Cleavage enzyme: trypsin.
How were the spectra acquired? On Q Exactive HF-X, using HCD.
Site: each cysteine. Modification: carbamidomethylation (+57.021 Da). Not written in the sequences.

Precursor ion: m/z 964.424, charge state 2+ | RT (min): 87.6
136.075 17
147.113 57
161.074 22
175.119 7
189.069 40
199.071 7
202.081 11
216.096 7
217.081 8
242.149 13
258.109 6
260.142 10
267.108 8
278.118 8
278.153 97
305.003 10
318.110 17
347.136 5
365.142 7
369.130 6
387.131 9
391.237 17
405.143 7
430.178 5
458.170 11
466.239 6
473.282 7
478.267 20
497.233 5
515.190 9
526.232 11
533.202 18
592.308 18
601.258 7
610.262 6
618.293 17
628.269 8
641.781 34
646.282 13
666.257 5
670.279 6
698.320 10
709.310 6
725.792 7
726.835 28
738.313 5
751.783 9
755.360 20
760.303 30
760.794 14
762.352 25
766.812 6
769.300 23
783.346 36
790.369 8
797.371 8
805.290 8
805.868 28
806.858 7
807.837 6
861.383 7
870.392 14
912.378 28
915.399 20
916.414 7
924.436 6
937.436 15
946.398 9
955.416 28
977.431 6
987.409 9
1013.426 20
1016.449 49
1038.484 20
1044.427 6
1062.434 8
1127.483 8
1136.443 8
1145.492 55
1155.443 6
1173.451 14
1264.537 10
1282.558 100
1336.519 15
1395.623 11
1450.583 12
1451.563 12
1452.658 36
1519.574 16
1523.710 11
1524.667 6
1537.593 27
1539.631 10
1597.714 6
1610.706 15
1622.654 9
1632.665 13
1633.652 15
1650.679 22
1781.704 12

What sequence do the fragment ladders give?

Precursor: m/z 964.424; charge: 2+; neutral mass: 1926.833 Da.

y series, read from the C-terminus, starting from water plus a proton (19.018):
y1 147.113: +128.095 = K
y2 278.153: +131.040 = M
y3 391.237: +113.084 = L/I
y4 478.267: +87.030 = S
y5 592.308: +114.041 = N
y7 915.399: +323.091 = tentatively C(+57.02) + Y, order unknown
y8 1016.449: +101.050 = T
y9 1145.492: +129.043 = E
y10 1282.558: +137.066 = H
y11 1395.623: +113.065 = L/I
y12 1452.658: +57.035 = G
y13 1523.710: +71.052 = A
MH+ exceeds the last y ion by 404.13, corresponding to a stretch that the mass alone does not identify

Reading from the N-terminal end, the b series starts at a proton (1.007):
b2 189.069: +188.062 = tentatively G + M, or S + T, order unknown
b3 318.110: +129.041 = E
b4 405.143: +87.033 = S
b(n) 533.202: +128.059 = tentatively Q, or A + G, order unknown
b(n) 646.282: +113.080 = L/I
b(n) 783.346: +137.064 = H
b(n) 912.378: +129.032 = E
b(n) 1013.426: +101.048 = T
b(n) 1173.451: +160.025 = C(+57.02)
b(n) 1336.519: +163.068 = Y
b(n) 1537.593: +201.074 = tentatively N + S, order unknown
b(n) 1650.679: +113.086 = L/I
b(n) 1781.704: +131.025 = M
From the last b ion up to MH+ less water: 128.13 = K

That gives [188.062]ESAGLHETCYNSLMK; these steps do not settle the rest. L is written for L/I.

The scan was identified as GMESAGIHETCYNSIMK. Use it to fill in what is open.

188.062 = GM (calculated 188.062)
Its calculated mass is 1926.827 Da, and the precursor gives 1926.833.

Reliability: 0.99
Assigned peaks: 136.075 -> imm. Y | 147.113 -> y1 | 161.074 -> a2 | 189.069 -> b2 | 199.071 -> internal ES-18 | 202.081 -> internal NS | 216.096 -> internal SAG | 217.081 -> internal ES | 242.149 -> internal AGI | 260.142 -> y2-18 | 267.108 -> internal HE | 278.153 -> y2 | 318.110 -> b3 | 347.136 -> internal YNS-18 | 365.142 -> internal YNS | 387.131 -> b4-18 | 391.237 -> y3 | 405.143 -> b4 | 458.170 -> b5-18 | 478.267 -> y4 | 515.190 -> b6-18 | 533.202 -> b6 | 592.308 -> y5 | 618.293 -> a7 | 628.269 -> b7-18 | 641.781 -> y10^2 | 646.282 -> b7 | 698.320 -> y11^2 | 725.792 -> b13^2 | 726.835 -> y12^2 | 760.303 -> b14-18^2 | 760.794 -> b14-17^2 | 762.352 -> y13^2 | 769.300 -> b14^2 | 783.346 -> b8 | 805.868 -> y14^2 | 861.383 -> y15-18^2 | 870.392 -> y15^2 | 912.378 -> b9 | 915.399 -> y7 | 955.416 -> p-18^2 | 1013.426 -> b10 | 1016.449 -> y8 | 1127.483 -> y9-18 | 1145.492 -> y9 | 1155.443 -> b11-18 | 1173.451 -> b11 | 1264.537 -> y10-18 | 1282.558 -> y10 | 1336.519 -> b12 | 1395.623 -> y11 | 1450.583 -> b13 | 1452.658 -> y12 | 1519.574 -> b14-18 | 1523.710 -> y13 | 1537.593 -> b14 | 1610.706 -> y14 | 1632.665 -> b15-18 | 1633.652 -> b15-17 | 1650.679 -> b15 | 1781.704 -> b16